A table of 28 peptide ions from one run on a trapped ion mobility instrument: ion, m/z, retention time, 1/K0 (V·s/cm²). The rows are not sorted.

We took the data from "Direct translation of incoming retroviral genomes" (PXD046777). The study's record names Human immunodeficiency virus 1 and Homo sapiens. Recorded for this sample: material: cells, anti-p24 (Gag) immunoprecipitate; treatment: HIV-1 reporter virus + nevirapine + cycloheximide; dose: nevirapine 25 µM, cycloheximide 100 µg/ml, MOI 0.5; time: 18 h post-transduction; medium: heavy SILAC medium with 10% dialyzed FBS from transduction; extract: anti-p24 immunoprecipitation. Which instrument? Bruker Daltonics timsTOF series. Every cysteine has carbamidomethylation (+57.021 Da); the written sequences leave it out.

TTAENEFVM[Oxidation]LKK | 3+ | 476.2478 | 12.8 min | 0.752
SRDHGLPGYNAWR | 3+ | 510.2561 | 12.1 min | 0.800
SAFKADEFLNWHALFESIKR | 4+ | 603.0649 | 33.7 min | 0.841
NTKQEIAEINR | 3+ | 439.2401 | 6.8 min | 0.785
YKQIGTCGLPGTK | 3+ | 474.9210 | 10.4 min | 0.791
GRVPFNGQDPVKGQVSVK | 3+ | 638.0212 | 12.0 min | 0.969
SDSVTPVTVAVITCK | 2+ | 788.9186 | 23.8 min | 1.075
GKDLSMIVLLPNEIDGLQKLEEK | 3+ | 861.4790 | 34.3 min | 1.071
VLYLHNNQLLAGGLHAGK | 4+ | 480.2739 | 19.2 min | 0.816
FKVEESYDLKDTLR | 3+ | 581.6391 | 18.4 min | 0.898
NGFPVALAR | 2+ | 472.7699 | 20.2 min | 0.772
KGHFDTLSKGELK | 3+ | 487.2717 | 6.4 min | 0.789
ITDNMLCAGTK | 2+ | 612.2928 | 13.6 min | 0.897
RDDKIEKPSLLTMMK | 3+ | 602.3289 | 16.9 min | 0.889
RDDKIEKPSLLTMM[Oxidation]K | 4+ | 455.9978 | 12.3 min | 0.791
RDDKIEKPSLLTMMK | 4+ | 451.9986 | 16.9 min | 0.800
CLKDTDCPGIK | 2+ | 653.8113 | 6.2 min | 0.972
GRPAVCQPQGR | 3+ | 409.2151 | 4.5 min | 0.727
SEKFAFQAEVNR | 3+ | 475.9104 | 14.1 min | 0.779
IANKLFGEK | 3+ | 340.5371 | 10.2 min | 0.696
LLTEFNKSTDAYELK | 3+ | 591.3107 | 19.8 min | 0.865
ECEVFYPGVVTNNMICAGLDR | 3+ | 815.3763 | 33.9 min | 0.938
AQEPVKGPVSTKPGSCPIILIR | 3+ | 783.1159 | 18.6 min | 0.972
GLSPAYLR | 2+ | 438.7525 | 14.8 min | 0.801
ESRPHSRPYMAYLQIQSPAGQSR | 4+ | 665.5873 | 16.2 min | 0.926
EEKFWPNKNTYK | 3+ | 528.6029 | 9.8 min | 0.806
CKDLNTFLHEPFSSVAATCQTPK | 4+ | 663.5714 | 25.3 min | 0.978
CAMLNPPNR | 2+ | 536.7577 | 10.2 min | 0.851